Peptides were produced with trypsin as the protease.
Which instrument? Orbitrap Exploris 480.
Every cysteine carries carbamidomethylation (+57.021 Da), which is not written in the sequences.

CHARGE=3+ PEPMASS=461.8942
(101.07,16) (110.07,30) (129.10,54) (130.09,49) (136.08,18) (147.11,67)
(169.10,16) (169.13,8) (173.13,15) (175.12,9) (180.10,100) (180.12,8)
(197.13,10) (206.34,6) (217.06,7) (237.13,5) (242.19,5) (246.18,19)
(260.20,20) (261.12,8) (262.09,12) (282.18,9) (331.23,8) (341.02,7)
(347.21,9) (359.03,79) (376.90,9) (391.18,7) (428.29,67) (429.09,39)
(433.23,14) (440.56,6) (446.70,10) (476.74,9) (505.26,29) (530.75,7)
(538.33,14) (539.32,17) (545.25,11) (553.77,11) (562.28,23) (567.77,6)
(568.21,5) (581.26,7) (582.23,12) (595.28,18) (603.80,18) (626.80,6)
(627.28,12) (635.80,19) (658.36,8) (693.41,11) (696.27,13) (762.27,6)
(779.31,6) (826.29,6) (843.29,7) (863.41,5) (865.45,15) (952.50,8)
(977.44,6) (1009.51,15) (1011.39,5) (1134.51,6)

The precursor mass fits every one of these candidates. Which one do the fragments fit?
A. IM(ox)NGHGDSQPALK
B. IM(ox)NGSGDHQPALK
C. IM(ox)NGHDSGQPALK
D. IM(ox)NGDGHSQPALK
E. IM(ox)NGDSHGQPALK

Select B (IM(ox)NGSGDHQPALK). Matched b and y fragment ions: 11 for A, 15 for B, 11 for C, 11 for D and 11 for E.

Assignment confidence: 0.99
Fragment ions:
Imm-Q 101.07
Imm-H 110.07
y1-H2O 129.10
y1-NH3 130.09
y1 147.11
internal-PA 169.10
b2-CH4SO 197.13
y2-H2O 242.19
y2 260.20
b2 261.12
internal-M(ox)N 262.09
internal-PAL 282.18
y3 331.23
y6(2+) 347.21
y4 428.29
y8(2+) 433.23
precursor-CH4SO(3+) 440.56
y9(2+) 476.74
y10(2+) 505.26
y5-NH3 539.32
y11-NH3(2+) 553.77
y11(2+) 562.28
y12-CH4SO(2+) 603.80
y12-H2O(2+) 626.80
y12-NH3(2+) 627.28
y12(2+) 635.80
y6 693.41
y8 865.45
y9 952.50
y10 1009.51